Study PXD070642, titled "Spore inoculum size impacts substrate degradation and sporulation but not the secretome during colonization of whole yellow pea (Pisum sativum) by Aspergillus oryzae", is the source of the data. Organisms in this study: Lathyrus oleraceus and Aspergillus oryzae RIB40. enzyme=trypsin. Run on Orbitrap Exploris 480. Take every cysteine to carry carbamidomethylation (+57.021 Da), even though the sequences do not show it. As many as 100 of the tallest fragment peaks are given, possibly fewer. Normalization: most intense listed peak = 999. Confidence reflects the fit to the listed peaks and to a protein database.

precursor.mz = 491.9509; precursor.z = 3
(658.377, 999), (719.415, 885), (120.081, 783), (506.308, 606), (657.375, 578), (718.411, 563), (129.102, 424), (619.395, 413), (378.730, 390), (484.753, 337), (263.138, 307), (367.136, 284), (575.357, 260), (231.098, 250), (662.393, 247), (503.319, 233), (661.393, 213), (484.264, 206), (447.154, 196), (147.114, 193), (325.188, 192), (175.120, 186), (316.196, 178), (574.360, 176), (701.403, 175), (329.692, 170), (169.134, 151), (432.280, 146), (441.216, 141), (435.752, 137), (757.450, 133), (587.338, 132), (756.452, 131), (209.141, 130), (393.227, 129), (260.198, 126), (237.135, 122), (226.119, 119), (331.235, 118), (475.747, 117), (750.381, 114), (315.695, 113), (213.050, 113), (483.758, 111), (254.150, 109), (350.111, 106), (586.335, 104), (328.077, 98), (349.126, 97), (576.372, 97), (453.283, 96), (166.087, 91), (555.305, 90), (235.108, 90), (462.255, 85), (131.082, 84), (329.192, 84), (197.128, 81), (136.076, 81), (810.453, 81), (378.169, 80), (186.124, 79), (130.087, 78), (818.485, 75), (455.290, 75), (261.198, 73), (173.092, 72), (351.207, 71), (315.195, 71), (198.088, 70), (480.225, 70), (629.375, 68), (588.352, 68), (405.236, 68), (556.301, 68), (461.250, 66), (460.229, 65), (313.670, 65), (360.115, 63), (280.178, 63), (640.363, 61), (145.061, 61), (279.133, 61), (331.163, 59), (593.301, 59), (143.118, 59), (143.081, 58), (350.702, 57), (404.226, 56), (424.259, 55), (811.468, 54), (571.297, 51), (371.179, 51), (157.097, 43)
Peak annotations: y(1) 147.11, y(2) 260.20, y(3) 331.24, y(4) 432.28, y(5) 503.32, y(6) 574.36, y(7) 661.39, y(8) 718.41, b(6) 586.34, b(7) 657.38, b(7)^2 329.19, b(8) 756.45, b(8)^2 378.73, y(1)-H2O 129.10, y(1)-NH3 130.09, y(8)-H2O^2 350.70, y(10)-H2O^2 435.75, int. PVG 254.15, int. PVGA 325.19, int. SAAT 331.16, int. PVGAV 424.26, imm F 120.08
Peptide call: FGKPVGAVGSAATALK [0.99]
Precursor error: -2.9 ppm
Share of listed intensity explained: 32%
Cleavages seen: 10 of 15
Protein match: Catalase B (catB, Q877A8)
Species: Aspergillus oryzae
Neutral mass: 1472.831 Da